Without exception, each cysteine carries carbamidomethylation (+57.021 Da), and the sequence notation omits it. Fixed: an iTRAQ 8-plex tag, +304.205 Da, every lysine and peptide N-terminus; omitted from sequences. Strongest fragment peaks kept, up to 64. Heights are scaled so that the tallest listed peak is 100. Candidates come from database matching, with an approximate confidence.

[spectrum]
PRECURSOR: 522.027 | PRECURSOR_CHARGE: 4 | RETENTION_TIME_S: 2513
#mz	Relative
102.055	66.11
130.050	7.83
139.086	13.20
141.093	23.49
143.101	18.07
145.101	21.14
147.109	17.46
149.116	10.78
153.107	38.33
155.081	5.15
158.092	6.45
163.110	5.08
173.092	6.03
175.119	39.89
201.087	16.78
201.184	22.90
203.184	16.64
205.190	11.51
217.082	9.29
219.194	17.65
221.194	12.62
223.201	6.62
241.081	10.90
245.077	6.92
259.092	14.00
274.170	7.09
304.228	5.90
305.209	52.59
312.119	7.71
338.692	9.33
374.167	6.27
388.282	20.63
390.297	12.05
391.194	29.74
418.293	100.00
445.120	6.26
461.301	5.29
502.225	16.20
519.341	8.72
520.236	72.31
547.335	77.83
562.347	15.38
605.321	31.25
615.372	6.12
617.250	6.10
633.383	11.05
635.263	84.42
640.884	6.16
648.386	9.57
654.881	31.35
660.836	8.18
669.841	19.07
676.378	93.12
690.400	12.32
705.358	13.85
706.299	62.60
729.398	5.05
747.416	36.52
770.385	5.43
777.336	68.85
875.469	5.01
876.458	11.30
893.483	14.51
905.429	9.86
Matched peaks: 175.12 -> y1 +R | 391.19 -> y3 +SE | 520.24 -> y4 +E | 635.26 -> y5 +D | 706.30 -> y6 +A | 777.34 -> y7 +A | 605.32 -> y8++ +K | 669.84 -> y9++ +E | 705.36 -> y10++ +A | 418.29 -> b1 +L | 547.34 -> b2 +E | 676.38 -> b3 +E | 747.42 -> b4 +A | 876.46 -> b5 +E | 654.88 -> b6++ +K | 690.40 -> b7++ +A | 158.09 -> y1-NH3 | 374.17 -> y3-NH3 | 502.23 -> y4-H2O | 617.25 -> y5-H2O | 660.84 -> y9-H2O++ | 729.40 -> b4-H2O | 390.30 -> a1 | 519.34 -> a2 | 648.39 -> a3 | 173.09 -> internal EA-CO | 201.09 -> internal EA | 217.08 -> internal ES | 241.08 -> internal EE-H2O | 245.08 -> internal DE | 259.09 -> internal EE | 562.35 -> internal EK | 615.37 -> internal AEK-H2O | 633.38 -> internal AEK | 102.06 -> Imm-E | 305.21 -> cleaved tag
Candidate peptides: {"LEEAEKAADESER": "firm"}
Modified residues: only the fixed ones; Theoretical neutral mass: 2084.0847 Da; Share of listed intensity explained: 75%; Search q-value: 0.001; Measured neutral mass: 2084.079 Da

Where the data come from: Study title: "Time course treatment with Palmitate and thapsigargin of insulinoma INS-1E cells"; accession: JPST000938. Derived from Rattus rattus. Conditions of this sample: material: INS-1E insulinoma cells; strain: INS-1E. enzyme=trypsin. Instrument: LTQ Orbitrap Velos; fragmentation: HCD.